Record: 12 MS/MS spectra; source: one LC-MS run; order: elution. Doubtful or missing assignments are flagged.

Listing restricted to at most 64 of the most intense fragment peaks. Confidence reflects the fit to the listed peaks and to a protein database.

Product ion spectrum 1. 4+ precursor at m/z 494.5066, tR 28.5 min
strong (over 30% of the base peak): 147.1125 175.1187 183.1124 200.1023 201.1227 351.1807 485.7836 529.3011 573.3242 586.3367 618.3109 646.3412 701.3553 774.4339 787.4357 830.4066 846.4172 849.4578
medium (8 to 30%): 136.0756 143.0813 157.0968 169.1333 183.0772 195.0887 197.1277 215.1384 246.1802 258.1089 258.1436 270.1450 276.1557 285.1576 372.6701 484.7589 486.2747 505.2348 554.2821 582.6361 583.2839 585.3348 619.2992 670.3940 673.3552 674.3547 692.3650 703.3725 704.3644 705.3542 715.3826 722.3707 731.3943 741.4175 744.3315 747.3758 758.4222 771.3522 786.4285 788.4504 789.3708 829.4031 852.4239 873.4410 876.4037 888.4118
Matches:
1) EVSSKEEQSPVKAEVAEK picked at isotope +1 (0.99)
Mods: none; Molecular formula: C83H140N22O33; Calculated mass: 1972.9953 Da; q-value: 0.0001; Taxon: Mus musculus
Peak assignments:
  147.11 y1+
  201.12 a2+
  258.14 y2-H2O+
  276.16 y2+
  485.78 y9++
  529.30 y10++
  582.64 y16+++
  646.34 y6+
  722.37 y13++
  771.35 b7-H2O+
  774.43 y7+
  786.43 y14++
  789.37 b7+
  873.44 y16++

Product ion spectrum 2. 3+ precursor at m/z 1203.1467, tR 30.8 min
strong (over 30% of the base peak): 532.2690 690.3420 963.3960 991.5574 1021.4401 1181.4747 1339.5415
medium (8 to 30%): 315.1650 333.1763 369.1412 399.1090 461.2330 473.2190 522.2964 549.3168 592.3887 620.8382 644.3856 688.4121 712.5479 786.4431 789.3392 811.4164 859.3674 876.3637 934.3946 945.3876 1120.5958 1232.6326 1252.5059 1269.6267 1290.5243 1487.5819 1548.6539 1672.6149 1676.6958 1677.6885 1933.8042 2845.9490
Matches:
1) KEGGGDSSASSPTEEEQEQGEM[Oxidation]SAC[Carbamidomethyl]SDEGTAQEGK picked at isotope +2 (0.95)
Mods: oxidation on M22 and carbamidomethylation on C25; Molecular formula: C137H217N41O69S2; Calculated mass: 3604.4173 Da; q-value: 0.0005; Taxon: Mus musculus
Peak assignments:
  315.17 b3+
  333.18 y3+
  461.23 y4+
  532.27 y5+
  690.34 y7+
  789.34 b9+
  876.36 b10+
  934.39 y9+
  945.39 b11-H2O+
  963.40 b11+
  1021.44 y10+
  1181.47 y11+
  1252.51 y12+
  1290.52 b14+
  1339.54 y13+
  1548.65 b16+
  1672.61 y16+
  1676.70 b17+
  1677.69 b17+ isotope
  1933.80 b19+

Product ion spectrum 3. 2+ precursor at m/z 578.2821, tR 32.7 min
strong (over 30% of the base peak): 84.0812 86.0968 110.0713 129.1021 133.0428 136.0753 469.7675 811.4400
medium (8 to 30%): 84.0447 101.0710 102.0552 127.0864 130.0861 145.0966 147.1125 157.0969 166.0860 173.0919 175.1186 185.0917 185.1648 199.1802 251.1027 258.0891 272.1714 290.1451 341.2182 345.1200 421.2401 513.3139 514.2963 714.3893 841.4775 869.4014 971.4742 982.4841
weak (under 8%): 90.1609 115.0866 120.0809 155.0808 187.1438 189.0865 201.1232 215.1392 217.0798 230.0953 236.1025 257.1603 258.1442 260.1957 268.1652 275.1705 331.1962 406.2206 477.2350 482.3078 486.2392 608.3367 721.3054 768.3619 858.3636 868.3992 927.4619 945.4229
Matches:
1) SPC[Carbamidomethyl]PSNPIQR (0.98)
Mods: carbamidomethylation on C3; Molecular formula: C47H78N16O16S; Calculated mass: 1154.5502 Da; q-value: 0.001; Taxon: Mus musculus
Peak assignments:
  84.04 Imm-Q-NH3
  86.10 Imm-L/I
  101.07 Imm-Q
  133.04 Imm-C(cam)
  157.10 a2+
  175.12 y1+
  185.09 b2+
  345.12 b3+
  406.22 y7++
  477.24 y8-H2O++
  486.24 y8++
  513.31 y4+
  714.39 y6+
  811.44 y7+
  971.47 y8+

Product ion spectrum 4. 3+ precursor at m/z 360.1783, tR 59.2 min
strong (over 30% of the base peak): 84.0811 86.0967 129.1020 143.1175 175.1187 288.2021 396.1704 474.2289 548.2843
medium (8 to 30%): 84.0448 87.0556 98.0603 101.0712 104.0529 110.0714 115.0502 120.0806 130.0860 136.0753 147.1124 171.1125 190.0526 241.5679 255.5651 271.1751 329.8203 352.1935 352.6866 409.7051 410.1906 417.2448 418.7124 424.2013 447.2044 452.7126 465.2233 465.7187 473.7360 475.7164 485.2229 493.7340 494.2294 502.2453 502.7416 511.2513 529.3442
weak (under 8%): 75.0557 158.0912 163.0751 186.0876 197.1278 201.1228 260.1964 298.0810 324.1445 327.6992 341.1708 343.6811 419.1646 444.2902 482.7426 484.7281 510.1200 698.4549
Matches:
1) GGQDNIPVLK with a calcium ion in place of two protons (+37.947 Da); the site is not settled (0.90)
Taxon: Mus musculus
Peak assignments:
  84.04 Imm-Q-NH3
  84.08 Imm-K-NH3
  86.10 Imm-L/I
  87.06 a2+
  101.07 Imm-Q
  115.05 b2+
  129.10 y1-H2O+
  130.09 y1-NH3+
  147.11 y1+
  260.20 y2+
  341.17 y9+++
  409.71 y7-H2O++
  418.71 y7++
  473.74 y8-H2O++
  474.23 y8-NH3++
  482.74 y8++
  502.25 y9-H2O++
  502.74 y9-NH3++
  510.12 b5+
  511.25 y9++

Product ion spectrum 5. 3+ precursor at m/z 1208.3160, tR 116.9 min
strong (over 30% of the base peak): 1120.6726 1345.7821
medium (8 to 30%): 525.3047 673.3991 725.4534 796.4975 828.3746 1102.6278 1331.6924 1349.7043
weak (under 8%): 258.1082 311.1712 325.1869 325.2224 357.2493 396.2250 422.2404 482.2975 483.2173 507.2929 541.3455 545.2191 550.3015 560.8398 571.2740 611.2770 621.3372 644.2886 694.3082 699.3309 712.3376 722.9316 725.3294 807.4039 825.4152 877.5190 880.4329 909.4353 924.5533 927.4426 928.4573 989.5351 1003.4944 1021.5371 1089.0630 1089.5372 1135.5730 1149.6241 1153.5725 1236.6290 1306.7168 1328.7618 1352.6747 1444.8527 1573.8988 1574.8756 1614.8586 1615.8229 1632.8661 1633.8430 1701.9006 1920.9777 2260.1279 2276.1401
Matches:
1) EAKPVPQEQQTLPSVSAEQEVPQPVQAPASLLPK picked at isotope +2 (0.90)
Mods: none; Molecular formula: C160H262N42O53; Calculated mass: 3619.9097 Da; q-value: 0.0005; Taxon: Mus musculus
Peak assignments:
  258.11 QE internal
  311.17 b3-H2O+
  325.19 VPQ internal
  325.22 KPV internal
  357.25 y3+
  396.23 PVQA internal
  422.24 PVPQ internal
  482.30 PASLL internal
  483.22 PQEQ internal
  507.29 b5-H2O+
  525.30 b5+
  550.30 PQPVQ internal
  560.84 y11++
  571.27 PSVSAE internal
  611.28 PQEQQ internal
  621.34 PQPVQA internal
  673.40 y13++
  722.93 y14++
  725.45 y7+
  796.50 y8+
  924.55 y9+
  1120.67 y11+
  1135.57 b10+
  1236.63 b11+
  1328.76 y13-NH3+
  1331.69 b12-H2O+
  1345.78 y13+
  1349.70 b12+
  1444.85 y14+
  1573.90 y15+
  1614.86 b15-H2O+
  1615.82 b15-NH3+
  1632.87 b15+
  1701.90 b16-H2O+
  2276.14 b21+

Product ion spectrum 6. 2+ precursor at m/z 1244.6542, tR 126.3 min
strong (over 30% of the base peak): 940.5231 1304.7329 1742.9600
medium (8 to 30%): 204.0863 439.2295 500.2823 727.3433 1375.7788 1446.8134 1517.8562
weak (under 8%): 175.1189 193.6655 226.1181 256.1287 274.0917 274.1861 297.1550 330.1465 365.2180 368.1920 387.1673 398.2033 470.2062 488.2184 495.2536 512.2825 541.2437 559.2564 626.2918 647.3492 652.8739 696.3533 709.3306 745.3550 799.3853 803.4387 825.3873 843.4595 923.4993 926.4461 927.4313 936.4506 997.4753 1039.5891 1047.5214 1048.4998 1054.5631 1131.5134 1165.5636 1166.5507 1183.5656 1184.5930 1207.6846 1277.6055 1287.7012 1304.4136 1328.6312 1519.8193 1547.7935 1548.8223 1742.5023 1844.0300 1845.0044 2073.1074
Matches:
1) SVATGPMTPQAAAPPAVPPVFPEVR picked at isotope +1 (0.99)
Mods: none; Molecular formula: C113H179N29O32S; Calculated mass: 2486.2992 Da; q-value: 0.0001; Taxon: Mus musculus
Peak assignments:
  175.12 y1+
  226.12 PQ internal
  256.13 TGP internal
  274.19 y2+
  297.16 PQA internal
  330.15 PMT internal
  365.22 PPAV internal
  368.19 PQAA internal
  387.17 TGPM internal
  398.20 b5-H2O+
  439.23 PQAAA internal
  495.25 b6-H2O+
  500.28 y4+
  626.29 b7-H2O+
  647.35 y5+
  652.87 y12++
  727.34 b8-H2O+
  745.36 b8+
  843.46 y7+
  923.50 y8-NH3+
  940.52 y8+
  1039.59 y9+
  1165.56 b13-H2O+
  1166.55 b13-NH3+
  1183.57 b13+
  1207.68 y11+
  1287.70 y12-NH3+
  1304.73 y12+
  1375.78 y13+
  1446.81 y14+
  1517.86 y15+
  1547.79 b17+
  1742.96 y17+
  1844.03 y18+

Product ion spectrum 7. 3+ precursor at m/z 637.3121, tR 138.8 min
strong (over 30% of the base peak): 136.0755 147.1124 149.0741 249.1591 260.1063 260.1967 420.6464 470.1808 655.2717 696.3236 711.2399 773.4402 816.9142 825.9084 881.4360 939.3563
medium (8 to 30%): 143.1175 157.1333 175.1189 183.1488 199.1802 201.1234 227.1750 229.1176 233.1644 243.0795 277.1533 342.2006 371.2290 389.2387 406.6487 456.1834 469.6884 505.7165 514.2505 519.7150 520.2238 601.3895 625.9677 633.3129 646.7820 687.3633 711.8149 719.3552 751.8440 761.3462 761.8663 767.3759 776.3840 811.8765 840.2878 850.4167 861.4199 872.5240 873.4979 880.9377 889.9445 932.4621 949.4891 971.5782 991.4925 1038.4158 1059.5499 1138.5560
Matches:
1) MQVNAEEVVVGDLVEIK with a calcium ion in place of two protons (+37.947 Da); the site is not settled (0.90)
Taxon: Mus musculus
Peak assignments:
  147.11 y1+
  201.12 EV-CO internal
  229.12 EV internal
  243.08 b2-NH3+
  260.11 b2+
  260.20 y2+
  342.20 LVE internal
  371.23 y3-H2O+
  389.24 y3+
  456.18 b4-NH3+
  601.39 y5+
  711.24 b6+
  719.36 y13++
  767.38 y14-H2O++
  773.44 y7+
  776.38 y14++
  816.91 y15-H2O++
  825.91 y15++
  840.29 b7+
  880.94 y16-H2O++
  881.44 y16-NH3++
  889.94 y16++
  939.36 b8+
  971.58 y9+
  1038.42 b9+

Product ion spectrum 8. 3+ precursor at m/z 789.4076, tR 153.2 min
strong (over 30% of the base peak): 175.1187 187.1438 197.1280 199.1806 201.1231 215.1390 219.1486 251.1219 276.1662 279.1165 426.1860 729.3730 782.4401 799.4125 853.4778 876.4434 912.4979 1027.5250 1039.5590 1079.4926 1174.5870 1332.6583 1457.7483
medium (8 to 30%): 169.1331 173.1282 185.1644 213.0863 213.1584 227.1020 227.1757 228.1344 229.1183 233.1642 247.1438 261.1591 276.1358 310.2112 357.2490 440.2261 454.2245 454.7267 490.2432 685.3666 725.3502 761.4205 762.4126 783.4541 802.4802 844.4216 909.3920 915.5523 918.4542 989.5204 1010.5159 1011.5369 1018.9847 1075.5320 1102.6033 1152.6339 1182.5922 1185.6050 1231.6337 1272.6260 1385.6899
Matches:
1) ITLSDFTEPEELLDKELDTR picked at isotope +2 (0.90)
Mods: none; Molecular formula: C103H166N24O39; Calculated mass: 2363.1744 Da; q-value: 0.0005; Taxon: Mus musculus
Peak assignments:
  175.12 y1+
  187.14 a2+
  197.13 b2-H2O+
  215.14 b2+
  276.17 y2+
  310.21 b3-H2O+
  729.37 y12++
  761.42 y6+
  844.42 y14++
  876.44 y7+
  989.52 y8+
  1018.98 y17++
  1075.53 y18++
  1102.60 y9+
  1182.59 precursor++
  1231.63 y10+
  1457.75 y12+

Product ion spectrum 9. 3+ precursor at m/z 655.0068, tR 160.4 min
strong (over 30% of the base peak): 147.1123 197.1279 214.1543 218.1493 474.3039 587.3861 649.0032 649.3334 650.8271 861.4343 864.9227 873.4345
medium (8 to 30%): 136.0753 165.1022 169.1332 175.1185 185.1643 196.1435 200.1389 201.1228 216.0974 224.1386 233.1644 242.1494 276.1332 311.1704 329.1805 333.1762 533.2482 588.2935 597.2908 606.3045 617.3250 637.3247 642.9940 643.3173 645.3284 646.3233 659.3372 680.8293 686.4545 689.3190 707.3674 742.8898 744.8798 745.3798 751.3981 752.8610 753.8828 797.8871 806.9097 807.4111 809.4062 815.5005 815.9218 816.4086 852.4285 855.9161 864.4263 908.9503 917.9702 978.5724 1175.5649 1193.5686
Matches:
1) QLSQSLLPAIVELAEDAK + a calcium ion in place of two protons (+37.947 Da) (site open) (0.90)
Peak assignments:
  147.11 y1+
  200.14 y2-H2O+
  201.12 y2-NH3+
  214.15 a2+
  216.10 SQ internal
  218.15 y2+
  224.14 b2-H2O+
  242.15 b2+
  311.17 b3-H2O+
  329.18 b3+
  333.18 y3+
  597.29 y11++
  649.00 precursor-H2O+++
  649.33 precursor-NH3+++
  744.88 y14-H2O++
  745.38 y14-NH3++
  753.88 y14++
  809.41 y15-NH3++
  852.43 y16-H2O++
  861.43 y16++
  917.97 y17++
  1175.56 y11-H2O+
  1193.57 y11+

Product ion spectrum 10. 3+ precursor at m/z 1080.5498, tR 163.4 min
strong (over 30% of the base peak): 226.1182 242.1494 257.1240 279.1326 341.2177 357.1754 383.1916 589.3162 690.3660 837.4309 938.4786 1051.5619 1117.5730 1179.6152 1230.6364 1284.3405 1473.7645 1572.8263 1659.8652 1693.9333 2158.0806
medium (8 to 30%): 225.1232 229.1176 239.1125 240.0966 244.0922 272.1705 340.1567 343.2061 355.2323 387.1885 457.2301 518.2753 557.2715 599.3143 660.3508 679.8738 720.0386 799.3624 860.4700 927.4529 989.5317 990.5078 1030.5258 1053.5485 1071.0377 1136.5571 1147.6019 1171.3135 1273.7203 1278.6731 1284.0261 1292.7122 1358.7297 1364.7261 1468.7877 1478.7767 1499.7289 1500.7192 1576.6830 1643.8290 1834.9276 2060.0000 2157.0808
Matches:
1) LQDLEVANQTLKDEYDALQITFTALEEK picked at isotope +1 (0.70)
2) LQDLEVAN[Deamidated]QTLKDEYDALQITFTALEEK (0.15)
3) anything else (0.15)
Taxon: Mus musculus
Peak assignments (top candidate):
  225.12 b2-NH3+
  242.15 b2+
  340.16 b3-NH3+
  355.23 LQI internal
  357.18 b3+
  387.19 y3-H2O+
  457.23 DLEV internal
  518.28 y4+
  589.32 y5+
  599.31 b5+
  690.37 y6+
  837.43 y7+
  938.48 y8+
  1030.53 b18++
  1051.56 y9+
  1179.62 y10+
  1292.71 y11+
  1468.79 b13+
  1478.78 y13+
  2060.00 b18+

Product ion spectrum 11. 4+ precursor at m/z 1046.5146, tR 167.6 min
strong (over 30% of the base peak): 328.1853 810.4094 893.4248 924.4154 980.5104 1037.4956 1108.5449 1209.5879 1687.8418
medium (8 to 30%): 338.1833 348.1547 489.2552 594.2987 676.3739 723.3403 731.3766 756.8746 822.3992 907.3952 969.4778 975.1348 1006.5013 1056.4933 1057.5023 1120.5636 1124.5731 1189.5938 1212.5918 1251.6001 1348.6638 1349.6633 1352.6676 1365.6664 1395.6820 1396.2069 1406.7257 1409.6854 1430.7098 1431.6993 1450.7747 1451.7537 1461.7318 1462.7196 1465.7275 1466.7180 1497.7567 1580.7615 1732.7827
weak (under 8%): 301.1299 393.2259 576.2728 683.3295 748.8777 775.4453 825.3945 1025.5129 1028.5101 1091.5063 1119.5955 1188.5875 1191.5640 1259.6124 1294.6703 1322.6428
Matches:
1) AALPSHVVTM[Oxidation]LDNFPTN[Deamidated]LHPMSQLSAAITALNSESNFAR (0.50)
2) AALPSHVVTM[Oxidation]LDNFPTNLHPMSQLSAAITALNSESNFAR picked at isotope +1 (0.15)
3) AALPSHVVTM[Oxidation]LDNFPTNLHPMSQ[Deamidated]LSAAITALNSESNFAR (0.05)
4) anything else (0.30)
Peak assignments (top candidate):
  393.23 y3+
  489.26 y4-H2O+
  594.30 y5+
  676.37 b7+
  723.34 y6+
  756.87 b14++
  775.45 b8+
  907.40 y8-NH3+
  924.42 y8+
  1037.50 y9+
  1091.51 y10-NH3+
  1108.54 y10+
  1191.56 y11-H2O+
  1209.59 y11+
  1251.60 b23-NH3++
  1348.66 b13-NH3+
  1365.67 b13+
  1395.68 b26++
  1409.69 y26++
  1466.72 y27++
  1580.76 y29++

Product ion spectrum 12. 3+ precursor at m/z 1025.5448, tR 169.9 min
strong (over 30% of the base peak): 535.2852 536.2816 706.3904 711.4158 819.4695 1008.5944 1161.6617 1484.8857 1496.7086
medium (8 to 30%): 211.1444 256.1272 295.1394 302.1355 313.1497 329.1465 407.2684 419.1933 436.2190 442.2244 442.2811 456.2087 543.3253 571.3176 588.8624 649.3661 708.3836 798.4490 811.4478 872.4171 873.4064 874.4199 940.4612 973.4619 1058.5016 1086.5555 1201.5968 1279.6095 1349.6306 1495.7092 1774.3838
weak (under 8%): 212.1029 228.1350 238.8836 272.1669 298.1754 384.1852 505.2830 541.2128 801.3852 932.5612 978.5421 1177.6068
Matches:
1) SDVATVNWNAPSQAFPLITQLLGLPTYR picked at isotope +2 (0.90)
Mods: none; Molecular formula: C141H218N36O41; Calculated mass: 3071.6080 Da; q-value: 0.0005; Taxon: Mus musculus
Peak assignments:
  211.14 PL internal
  256.13 APS internal
  295.14 PSQ-H2O internal
  302.14 b3+
  313.15 PSQ internal
  384.19 APSQ internal
  456.21 b5-H2O+
  536.28 y4+
  649.37 y5+
  706.39 y6+
  819.47 y7+
  873.41 b8+
  932.56 y8+
  1058.50 b10+
  1161.66 y10+
  1484.89 y13+

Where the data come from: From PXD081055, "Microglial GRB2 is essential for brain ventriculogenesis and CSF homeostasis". Organism: Mus musculus. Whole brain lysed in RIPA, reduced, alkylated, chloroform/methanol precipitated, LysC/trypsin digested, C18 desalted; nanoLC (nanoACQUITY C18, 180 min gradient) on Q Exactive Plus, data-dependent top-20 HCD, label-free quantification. The sample: material: whole brain; genotype: microglia-specific Grb2 knockout (Cx3cr1-Cre Grb2 fl/fl); health: hydrocephalus. The proteins underwent trypsin digestion. These are HCD spectra acquired on Q Exactive Plus.